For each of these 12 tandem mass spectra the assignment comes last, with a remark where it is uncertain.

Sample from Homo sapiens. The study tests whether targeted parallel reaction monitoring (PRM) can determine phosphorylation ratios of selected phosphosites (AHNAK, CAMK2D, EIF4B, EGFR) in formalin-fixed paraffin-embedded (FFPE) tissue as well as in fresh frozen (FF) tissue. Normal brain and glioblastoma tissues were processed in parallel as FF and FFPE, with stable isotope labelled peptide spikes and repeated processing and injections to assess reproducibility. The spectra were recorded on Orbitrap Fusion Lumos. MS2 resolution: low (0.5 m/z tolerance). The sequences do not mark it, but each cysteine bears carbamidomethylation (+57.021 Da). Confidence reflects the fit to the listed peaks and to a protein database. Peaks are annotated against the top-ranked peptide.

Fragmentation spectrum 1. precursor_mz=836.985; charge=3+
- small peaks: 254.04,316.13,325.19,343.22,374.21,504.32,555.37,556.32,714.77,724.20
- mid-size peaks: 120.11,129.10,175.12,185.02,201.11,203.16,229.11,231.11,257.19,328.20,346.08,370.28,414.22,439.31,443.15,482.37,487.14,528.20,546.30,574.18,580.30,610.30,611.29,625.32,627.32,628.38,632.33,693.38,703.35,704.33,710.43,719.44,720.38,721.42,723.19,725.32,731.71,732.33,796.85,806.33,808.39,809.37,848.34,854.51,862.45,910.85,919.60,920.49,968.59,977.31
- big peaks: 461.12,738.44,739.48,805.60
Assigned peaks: {"175.12": "y(1) +R", "374.21": "y(3) +AK", "632.33": "y(5) +EE", "719.44": "y(6) +S", "848.34": "y(7) +E", "854.51": "y(14)++", "910.85": "y(15)++ +L", "968.59": "y(16)++ +D", "231.11": "b(2) +DD", "346.08": "b(3) +D", "461.12": "b(4) +D", "574.18": "b(5) +I", "703.35": "y(12)-H3PO4++", "731.71": "y(13)-H3PO4++", "805.60": "y(14)-H3PO4++", "919.60": "y(16)-H3PO4++", "443.15": "b(4)-H2O", "203.16": "a(2)", "120.11": "immonium F"}
Suggested sequence: DDDDIDLFGS[Phospho]DDEEESEEAKR, probability 99%

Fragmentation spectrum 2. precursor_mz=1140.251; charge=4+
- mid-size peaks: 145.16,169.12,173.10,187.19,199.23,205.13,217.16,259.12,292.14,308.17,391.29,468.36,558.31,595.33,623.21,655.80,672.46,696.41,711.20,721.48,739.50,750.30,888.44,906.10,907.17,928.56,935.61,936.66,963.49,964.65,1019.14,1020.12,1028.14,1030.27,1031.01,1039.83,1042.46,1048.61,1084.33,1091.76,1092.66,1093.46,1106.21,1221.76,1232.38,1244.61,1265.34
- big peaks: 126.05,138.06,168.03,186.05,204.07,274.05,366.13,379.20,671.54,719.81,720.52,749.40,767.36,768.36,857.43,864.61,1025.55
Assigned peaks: nothing assigned
Suggested sequence: unidentified

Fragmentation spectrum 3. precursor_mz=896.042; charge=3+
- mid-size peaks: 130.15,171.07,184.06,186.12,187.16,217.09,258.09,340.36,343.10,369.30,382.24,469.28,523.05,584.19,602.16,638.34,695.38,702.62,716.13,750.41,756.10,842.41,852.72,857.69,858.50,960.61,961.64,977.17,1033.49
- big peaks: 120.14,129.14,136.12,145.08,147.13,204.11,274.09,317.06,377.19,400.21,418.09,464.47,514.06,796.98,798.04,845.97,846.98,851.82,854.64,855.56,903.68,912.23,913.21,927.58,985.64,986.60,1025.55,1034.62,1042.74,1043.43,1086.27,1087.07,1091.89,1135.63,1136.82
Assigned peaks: {"147.13": "y(1) +K", "377.19": "y(3) +TE", "1025.55": "y(8)", "845.97": "y(13)++", "903.68": "y(14)++ +D", "1034.62": "y(16)++ +FD", "1091.89": "y(17)++ +N", "145.08": "b(2) +GS", "317.06": "b(4) +GD", "418.09": "b(5) +T", "129.14": "y(1)-H2O", "258.09": "y(2)-H2O", "927.58": "y(8)-H3PO4", "464.47": "y(8)-H3PO4++", "854.64": "y(14)-H3PO4++", "985.64": "y(16)-H3PO4++", "184.06": "b(3)-H2O", "400.21": "b(5)-H2O", "602.16": "b(7)-NH3", "120.14": "immonium F", "136.12": "immonium Y"}
Suggested sequence: GSGDTSNFDDYEEEDIRVS[Phospho]ITEK, probability 95%; GSGDTSNFDDYEEEDIRVSIT[Phospho]EK, probability 5%

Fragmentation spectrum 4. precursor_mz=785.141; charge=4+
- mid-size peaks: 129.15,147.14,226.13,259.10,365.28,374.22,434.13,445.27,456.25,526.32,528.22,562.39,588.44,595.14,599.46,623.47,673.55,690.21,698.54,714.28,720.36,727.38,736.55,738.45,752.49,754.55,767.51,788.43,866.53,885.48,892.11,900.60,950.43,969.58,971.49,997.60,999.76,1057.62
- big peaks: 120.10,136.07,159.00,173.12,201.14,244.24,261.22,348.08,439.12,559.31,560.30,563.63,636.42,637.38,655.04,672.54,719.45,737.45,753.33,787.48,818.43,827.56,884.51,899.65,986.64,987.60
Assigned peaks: nothing assigned
Suggested sequence: no confident match

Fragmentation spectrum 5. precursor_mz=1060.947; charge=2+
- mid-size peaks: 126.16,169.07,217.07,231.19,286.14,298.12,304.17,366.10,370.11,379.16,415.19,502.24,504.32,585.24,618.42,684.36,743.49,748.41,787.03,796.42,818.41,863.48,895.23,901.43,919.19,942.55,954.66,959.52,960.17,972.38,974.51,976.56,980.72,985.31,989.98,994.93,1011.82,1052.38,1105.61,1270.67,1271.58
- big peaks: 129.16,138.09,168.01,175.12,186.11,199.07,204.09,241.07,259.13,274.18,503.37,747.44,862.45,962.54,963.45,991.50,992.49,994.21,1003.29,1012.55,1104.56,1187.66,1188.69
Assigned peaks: {"175.12": "y(1) +R", "274.18": "y(2) +V", "503.37": "y(4) +TK", "618.42": "y(5) +D", "747.44": "y(6) +E", "862.45": "y(7) +D", "991.50": "y(8) +E", "1104.56": "y(9) +I", "217.07": "b(2) +ES", "304.17": "b(3) +S", "974.51": "y(8)-NH3", "199.07": "b(2)-H2O", "286.14": "b(3)-H2O", "415.19": "b(4)-H2O", "502.24": "b(5)-H3PO4", "818.41": "b(8)-H3PO4", "504.32": "y(4) isotope", "748.41": "y(6) isotope", "863.48": "y(7) isotope", "992.49": "y(8) isotope", "1105.61": "y(9) isotope"}
Suggested sequence: ESSES[Phospho]TNTTIEDEDTKVR, probability 30%; ESSEST[Phospho]NTTIEDEDTKVR, probability 20%; ESS[Phospho]ESTNTTIEDEDTKVR, probability 20%; ESSESTNTT[Phospho]IEDEDTKVR, probability 15%

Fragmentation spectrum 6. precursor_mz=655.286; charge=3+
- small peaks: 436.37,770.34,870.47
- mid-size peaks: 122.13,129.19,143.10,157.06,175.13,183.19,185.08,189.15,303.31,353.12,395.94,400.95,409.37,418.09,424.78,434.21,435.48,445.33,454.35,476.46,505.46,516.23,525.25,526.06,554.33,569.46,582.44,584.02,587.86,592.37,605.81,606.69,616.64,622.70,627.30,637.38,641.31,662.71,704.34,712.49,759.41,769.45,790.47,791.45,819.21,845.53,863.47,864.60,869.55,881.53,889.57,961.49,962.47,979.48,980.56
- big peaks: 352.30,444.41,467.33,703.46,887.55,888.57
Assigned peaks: {"303.31": "y(2) +RK", "505.46": "y(4) +SD", "703.46": "y(6) +PT", "352.30": "y(6)++", "790.47": "y(7) +S", "395.94": "y(7)++", "887.55": "y(8) +P", "444.41": "y(8)++", "189.15": "b(2) +TS", "587.86": "b(10)++", "606.69": "b(16)+++", "129.19": "y(1)-H2O", "869.55": "y(8)-H2O", "435.48": "y(8)-H2O++", "584.02": "y(11)-H3PO4++", "979.48": "b(9)-H3PO4", "582.44": "b(11)-H3PO4++", "704.34": "y(6) isotope", "980.56": "b(9)-H3PO4 isotope"}
Suggested sequence: TSS[Phospho]KESS[Phospho]PIPSPTSDRK, probability 40%; TSSKES[Phospho]S[Phospho]PIPSPTSDRK, probability 35%; TSS[Phospho]KES[Phospho]SPIPSPTSDRK, probability 10%

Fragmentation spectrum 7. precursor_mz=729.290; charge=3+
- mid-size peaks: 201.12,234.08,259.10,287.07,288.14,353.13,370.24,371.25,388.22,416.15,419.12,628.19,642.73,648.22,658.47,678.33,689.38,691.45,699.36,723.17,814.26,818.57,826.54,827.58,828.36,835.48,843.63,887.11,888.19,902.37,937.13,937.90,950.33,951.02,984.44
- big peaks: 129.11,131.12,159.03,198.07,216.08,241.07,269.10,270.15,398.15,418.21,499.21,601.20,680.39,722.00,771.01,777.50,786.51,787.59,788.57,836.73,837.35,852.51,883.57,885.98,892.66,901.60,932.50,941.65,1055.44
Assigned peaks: {"234.08": "y(2) +SK", "418.21": "y(4) +PS", "699.36": "y(6) +NS[Phospho]", "814.26": "y(7) +D", "771.01": "y(14)++", "835.48": "y(15)++ +E", "885.98": "y(16)++ +T", "950.33": "y(17)++ +E", "216.08": "b(3) +AGS", "287.07": "b(4) +A", "416.15": "b(5) +E", "601.20": "y(6)-H3PO4", "984.44": "y(9)-H3PO4", "642.73": "y(12)-H3PO4++", "722.00": "y(14)-H3PO4++", "901.60": "y(17)-H3PO4++", "937.13": "y(18)-H3PO4++", "198.07": "b(3)-H2O", "269.10": "b(4)-H2O", "398.15": "b(5)-H2O", "499.21": "b(6)-H2O", "388.22": "a(5)", "129.11": "b(2) or y(1)-H2O", "259.10": "a(4) or b(6)++", "419.12": "y(4) isotope"}
Suggested sequence: AGSAETESATKAS[Phospho]TDNS[Phospho]PSSK, probability 55%; AGSAETESATKAST[Phospho]DNS[Phospho]PSSK, probability 40%

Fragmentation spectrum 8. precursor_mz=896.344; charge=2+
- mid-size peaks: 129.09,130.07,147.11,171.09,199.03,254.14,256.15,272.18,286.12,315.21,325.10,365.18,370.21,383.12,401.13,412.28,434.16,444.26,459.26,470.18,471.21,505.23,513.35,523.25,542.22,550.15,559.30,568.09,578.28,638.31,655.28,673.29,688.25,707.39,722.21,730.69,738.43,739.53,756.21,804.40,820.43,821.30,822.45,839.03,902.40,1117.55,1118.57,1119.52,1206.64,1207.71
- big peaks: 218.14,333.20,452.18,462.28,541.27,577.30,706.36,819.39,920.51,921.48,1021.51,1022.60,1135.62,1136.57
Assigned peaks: {"147.11": "y(1) +K", "218.14": "y(2) +A", "333.20": "y(3) +D", "462.28": "y(4) +E", "577.30": "y(5) +D", "706.36": "y(6) +E", "819.39": "y(7) +I", "920.51": "y(8) +T", "1021.51": "y(9) +T", "1135.62": "y(10) +N", "1206.64": "y(11) +A", "129.09": "y(1)-H2O", "315.21": "y(3)-H2O", "444.26": "y(4)-H2O", "1118.57": "y(10)-NH3", "739.53": "y(14)-H3PO4++", "199.03": "b(2)-H2O", "286.12": "b(3)-H3PO4", "401.13": "b(4)-H3PO4", "568.09": "b(5)-H2O", "673.29": "b(7)-H3PO4", "559.30": "b(6)-H3PO4 or y(5)-H2O", "1117.55": "b(11)-H3PO4 or y(10)-H2O", "578.28": "y(5) isotope", "707.39": "y(6) isotope", "820.43": "y(7) isotope", "921.48": "y(8) isotope", "1022.60": "y(9) isotope", "1119.52": "y(10)-NH3 isotope", "1136.57": "y(10) isotope", "1207.71": "y(11) isotope"}
Suggested sequence: ESS[Phospho]DSANTTIEDEDAK, probability 40%; ESSDS[Phospho]ANTTIEDEDAK, probability 35%; ES[Phospho]SDSANTTIEDEDAK, probability 25%

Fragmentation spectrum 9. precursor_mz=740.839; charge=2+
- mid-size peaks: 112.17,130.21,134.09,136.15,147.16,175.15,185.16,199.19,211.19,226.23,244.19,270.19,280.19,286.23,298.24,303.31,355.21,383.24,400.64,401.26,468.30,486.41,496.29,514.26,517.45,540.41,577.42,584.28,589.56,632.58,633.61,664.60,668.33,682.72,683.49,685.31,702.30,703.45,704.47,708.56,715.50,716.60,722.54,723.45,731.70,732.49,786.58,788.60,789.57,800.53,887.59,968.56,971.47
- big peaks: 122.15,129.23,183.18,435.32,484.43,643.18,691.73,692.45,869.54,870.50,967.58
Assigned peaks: {"147.16": "y(1) +K", "303.31": "y(2) +R", "703.45": "y(6)", "870.50": "y(7) +S[Phospho]", "967.58": "y(8) +P", "484.43": "y(8)++", "401.26": "b(4)", "514.26": "b(5) +I", "129.23": "y(1)-H2O", "869.54": "y(8)-H3PO4", "435.32": "y(8)-H3PO4++", "199.19": "b(2)-H2O", "383.24": "b(4)-H2O", "496.29": "b(5)-H2O", "486.41": "a(5)", "286.23": "b(3)-H2O or y(2)-NH3", "691.73": "p-H3PO4++", "704.47": "y(6) isotope", "968.56": "y(8) isotope"}
Suggested sequence: ESSPIPS[Phospho]PTSDRK, probability 50%; ESSPIPSPTS[Phospho]DRK, probability 40%; ESSPIPSPT[Phospho]SDRK, probability 5%

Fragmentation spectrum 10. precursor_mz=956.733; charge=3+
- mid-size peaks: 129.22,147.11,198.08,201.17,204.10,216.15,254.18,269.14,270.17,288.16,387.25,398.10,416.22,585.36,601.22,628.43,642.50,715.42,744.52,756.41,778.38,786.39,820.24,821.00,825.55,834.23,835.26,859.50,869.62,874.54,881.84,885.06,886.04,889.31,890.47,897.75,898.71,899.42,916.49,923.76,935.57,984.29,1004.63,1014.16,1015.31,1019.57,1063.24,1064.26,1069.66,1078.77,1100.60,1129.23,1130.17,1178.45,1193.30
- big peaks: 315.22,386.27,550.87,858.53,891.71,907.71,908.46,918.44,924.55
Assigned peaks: {"147.11": "y(1) +K", "315.22": "y(3) +PA", "386.27": "y(4) +A", "916.49": "y(9)", "1100.60": "y(11) +PS", "550.87": "y(11)++", "918.44": "y(17)++", "216.15": "b(3) +AGS", "416.22": "b(5) +AE", "744.52": "b(15)++", "201.17": "y(2)-NH3", "899.42": "y(9)-NH3", "585.36": "y(12)-H3PO4++", "642.50": "y(13)-H3PO4++", "869.62": "y(17)-H3PO4++", "1019.57": "y(20)-H3PO4++", "1063.24": "y(21)-H3PO4++", "198.08": "b(3)-H2O", "269.14": "b(4)-H2O", "398.10": "b(5)-H2O", "715.42": "b(8)-H2O", "786.39": "b(9)-H2O", "1193.30": "b(24)-H3PO4++", "129.22": "b(2) or y(1)-H2O", "885.06": "b(17)++ or y(25)+++", "924.55": "p-H3PO4+++", "387.25": "y(4) isotope"}
Suggested sequence: AGSAETESATKAS[Phospho]TDNS[Phospho]PSSKAEDAPAK, probability 55%; AGSAETESATKAST[Phospho]DNS[Phospho]PSSKAEDAPAK, probability 25%; AGSAETESAT[Phospho]KASTDNS[Phospho]PSSKAEDAPAK, probability 10%; AGSAETES[Phospho]ATKASTDNS[Phospho]PSSKAEDAPAK, probability 5%

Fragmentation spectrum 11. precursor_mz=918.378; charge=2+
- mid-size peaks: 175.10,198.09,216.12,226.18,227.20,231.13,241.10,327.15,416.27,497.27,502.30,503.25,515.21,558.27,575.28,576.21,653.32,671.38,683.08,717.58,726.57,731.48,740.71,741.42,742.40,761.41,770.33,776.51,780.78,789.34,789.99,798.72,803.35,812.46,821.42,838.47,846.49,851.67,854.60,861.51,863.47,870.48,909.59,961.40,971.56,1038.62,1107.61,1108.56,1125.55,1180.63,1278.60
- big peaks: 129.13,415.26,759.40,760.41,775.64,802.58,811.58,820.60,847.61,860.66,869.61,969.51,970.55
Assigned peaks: {"175.10": "y(1) +R", "575.28": "y(5)", "759.40": "y(7) +PS", "969.51": "y(9) +PI", "558.27": "y(5)-NH3", "854.60": "y(8)-H2O", "1038.62": "y(10)-H3PO4", "1125.55": "y(11)-H3PO4", "515.21": "b(5)-H3PO4", "683.08": "b(6)-NH3", "241.10": "a(2)", "869.61": "p-H3PO4++", "909.59": "p-H2O++", "576.21": "y(5) isotope", "760.41": "y(7) isotope"}
Suggested sequence: T[Phospho]SSKESS[Phospho]PIPSPTSDR, probability 25%; TSS[Phospho]KESS[Phospho]PIPSPTSDR, probability 25%; TSSKES[Phospho]S[Phospho]PIPSPTSDR, probability 15%; TS[Phospho]SKESS[Phospho]PIPSPTSDR, probability 10%

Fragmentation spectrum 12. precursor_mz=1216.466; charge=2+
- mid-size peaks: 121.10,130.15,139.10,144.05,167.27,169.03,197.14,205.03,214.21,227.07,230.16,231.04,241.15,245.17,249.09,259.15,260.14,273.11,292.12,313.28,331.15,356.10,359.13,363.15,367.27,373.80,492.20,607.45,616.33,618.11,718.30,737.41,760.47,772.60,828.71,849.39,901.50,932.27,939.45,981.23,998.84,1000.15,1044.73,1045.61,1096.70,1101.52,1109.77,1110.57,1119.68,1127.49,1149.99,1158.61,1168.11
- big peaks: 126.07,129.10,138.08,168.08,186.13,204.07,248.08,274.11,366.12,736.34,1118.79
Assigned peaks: {"248.08": "y(2) +TK", "363.15": "y(3) +D", "492.20": "y(4) +E", "736.34": "y(6) +ED", "849.39": "y(7) +I", "260.14": "b(3) +SDG", "359.13": "b(4) +V", "616.33": "b(6) +KE", "129.10": "y(1)-H2O", "230.16": "y(2)-H2O", "718.30": "y(6)-H2O", "901.50": "b(9)-H3PO4", "981.23": "b(9)-H2O", "331.15": "a(4)", "737.41": "y(6) isotope"}
Suggested sequence: SDGVKES[Phospho]SES[Phospho]TNTTIEDEDTK, probability 15%; SDGVKES[Phospho]SESTNTT[Phospho]IEDEDTK, probability 10%; SDGVKES[Phospho]SESTNT[Phospho]TIEDEDTK, probability 10%; SDGVKES[Phospho]SEST[Phospho]NTTIEDEDTK, probability 10%